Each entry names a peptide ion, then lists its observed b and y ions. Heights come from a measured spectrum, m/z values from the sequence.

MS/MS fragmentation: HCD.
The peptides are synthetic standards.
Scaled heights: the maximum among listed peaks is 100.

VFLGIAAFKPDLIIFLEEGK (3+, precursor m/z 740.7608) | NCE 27
147.11 2 y1
204.13 7 y2
247.14 100 b2
333.18 6 y3
360.23 17 b3
361.69 2 y6^2
417.25 22 b4
462.22 8 y4
474.77 1 y8^2
530.33 12 b5
575.30 11 y5
580.33 1 b11^2
601.37 5 b6
636.87 2 b12^2
637.36 7 y11^2
672.41 4 b7
693.41 2 b13^2
701.40 9 y12^2
722.37 24 y6
749.96 1 b14^2
774.94 7 y13^2
810.46 16 y14^2
819.48 2 b8
835.46 18 y7
845.97 53 y15^2
902.52 10 y16^2
931.03 54 y17^2
944.55 1 b17^2
947.57 1 b9
948.54 4 y8
987.57 59 y18^2
1061.10 7 y19^2
1061.62 12 y9
1159.65 1 b11
1176.65 1 y10
1272.74 4 b12
1273.70 18 y11
1385.82 3 b13
1401.80 1 y12
1548.87 1 y13

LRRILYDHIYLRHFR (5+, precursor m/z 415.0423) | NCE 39
175.12 55 y1
213.65 22 b3^2
218.16 1 b5^3
230.13 8 y3^2
270.19 12 b2
297.84 1 y6^3
308.18 4 y4^2
322.19 18 y2
326.73 12 b5^2
335.53 2 y7^3
356.54 2 b8^3
364.72 14 y5^2
381.22 4 y8^3
408.27 8 b6^2
426.29 2 b3
446.25 51 y6^2
459.25 18 y3
465.78 100 b7^2
502.79 21 y7^2
534.31 7 b8^2
539.38 1 b4
571.32 6 y8^2
590.85 1 b9^2
615.35 1 y4
628.84 1 y9^2
652.46 1 b5
710.37 1 y10^2
728.43 1 y5
815.53 1 b6
891.49 1 y6
930.55 1 b7

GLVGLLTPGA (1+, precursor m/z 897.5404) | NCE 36
147.08 3 y2
171.11 31 b2
244.13 100 y3
270.18 39 b3
327.20 50 b4
345.18 29 y4
440.29 27 b5
553.37 4 b6
654.42 3 b7

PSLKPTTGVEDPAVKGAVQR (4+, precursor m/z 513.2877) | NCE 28
175.12 2 y1
185.09 5 b2
262.17 1 b5^2
298.18 2 b3
309.19 1 y9^3
312.69 2 b6^2
329.70 5 y6^2
363.21 2 b7^2
379.24 3 y7^2
391.72 2 b8^2
402.25 2 y3
414.76 1 y8^2
426.27 3 b4
441.26 5 b9^2
463.28 100 y9^2
473.28 2 y4
476.26 2 y14^3
505.78 4 b10^2
520.80 5 y10^2
530.30 22 y5
542.29 3 y16^3
563.29 40 b11^2
584.99 4 y17^3
585.32 17 y11^2
611.82 3 b12^2
622.69 3 y18^3
624.37 1 b6
634.85 4 y12^2
647.34 5 b13^2
651.70 18 y19^3
658.40 9 y6
663.36 13 y13^2
696.87 1 b14^2
713.89 6 y14^2
725.42 1 b7
757.47 2 y7
764.41 2 y15^2
782.44 3 b8
812.94 9 y16^2
881.51 1 b9
925.56 1 y9
1125.58 1 b11
1293.67 1 b13

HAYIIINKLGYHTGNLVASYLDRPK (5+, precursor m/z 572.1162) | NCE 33
147.11 5 y1
200.64 6 y3^2
209.10 44 b2
244.17 8 y2
258.15 3 y4^2
299.67 3 b5^2
314.69 16 y5^2
372.17 29 b3
396.22 20 y6^2
400.27 28 y3
439.74 16 y7^2
475.26 16 y8^2
475.27 16 b12^3
477.28 1 b8^2
485.25 66 b4
508.95 4 b13^3
515.29 89 y4
524.28 2 y14^3
527.96 4 b14^3
533.82 7 b9^2
562.33 2 b10^2
565.97 88 b15^3
581.33 3 y10^2
598.33 69 b5
603.67 57 b16^3
628.38 100 y5
635.34 7 y17^3
636.69 8 b17^3
638.36 2 y11^2
643.87 2 b11^2
660.37 5 b18^3
666.87 4 y12^2
678.04 2 y18^3
689.38 3 b19^3
711.42 15 b6
716.05 3 y19^3
717.39 5 y13^2
785.92 2 y14^2
791.43 32 b14^2
791.44 32 y6
825.46 6 b7
848.45 19 b15^2
878.47 38 y7
895.96 5 y16^2
904.99 15 b16^2
949.51 42 y8
952.50 3 y17^2
954.53 4 b17^2
990.05 2 b18^2
1016.55 1 y18^2
1048.58 6 y9

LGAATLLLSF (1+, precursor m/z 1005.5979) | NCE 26
166.09 1 y1
253.12 2 y2
313.19 5 b4
366.20 4 y3
414.23 21 b5
479.29 3 y4
527.32 74 b6
592.37 6 y5
640.40 100 b7
753.49 45 b8
840.52 23 b9

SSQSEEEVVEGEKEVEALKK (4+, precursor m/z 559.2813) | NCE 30
147.11 9 y1
175.07 14 b2
230.17 1 y4^2
275.21 5 y2
303.13 5 b3
388.29 3 y3
390.16 5 b4
420.57 2 y11^3
453.59 17 y12^3
459.33 7 y4
472.79 4 y8^2
486.61 3 y13^3
519.20 3 b5
537.31 2 y9^2
565.82 49 y10^2
572.64 2 y15^3
588.37 6 y5
630.35 90 y11^2
644.67 12 y17^3
648.25 7 b6
679.88 100 y12^2
729.41 35 y13^2
777.29 20 b7
793.94 20 y14^2
816.48 4 y7
858.46 24 y15^2
876.36 9 b8
922.98 3 y16^2
944.58 3 y8
966.49 3 y17^2
1130.64 2 y10

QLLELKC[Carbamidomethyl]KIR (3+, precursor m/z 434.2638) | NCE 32
175.12 23 y1
208.65 1 y3^2
242.15 4 b2
288.20 18 y2
288.67 15 y4^2
352.72 30 y5^2
355.23 1 b3
409.26 67 y6^2
416.30 27 y3
473.78 38 y7^2
530.32 70 y8^2
576.33 100 y4
586.86 9 y9^2
704.42 29 y5
817.51 17 y6
946.55 6 y7

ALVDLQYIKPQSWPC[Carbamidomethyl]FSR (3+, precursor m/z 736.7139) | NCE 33
175.12 13 y1
185.13 56 b2
284.20 9 b3
333.66 3 y5^2
399.22 18 b4
409.22 3 y3
512.31 5 b5
569.25 2 y4
582.77 13 y9^2
646.81 26 y10^2
666.30 47 y5
703.36 6 y11^2
784.89 16 y12^2
803.43 2 b7
848.92 9 y13^2
905.46 12 y14^2
939.41 15 y7
962.97 17 y15^2
1012.51 14 y16^2
1067.47 6 y8
1164.53 100 y9
1292.62 19 y10
1405.70 3 y11

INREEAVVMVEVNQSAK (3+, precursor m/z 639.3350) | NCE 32
147.11 33 y1
305.18 6 y3
433.24 8 y4
456.25 7 b8^2
547.28 30 y5
642.32 7 b5
646.35 36 y6
713.36 39 b6
775.39 72 y7
812.43 100 b7
874.46 59 y8
911.49 74 b8
1005.50 39 y9
1042.54 41 b9
1104.57 7 y10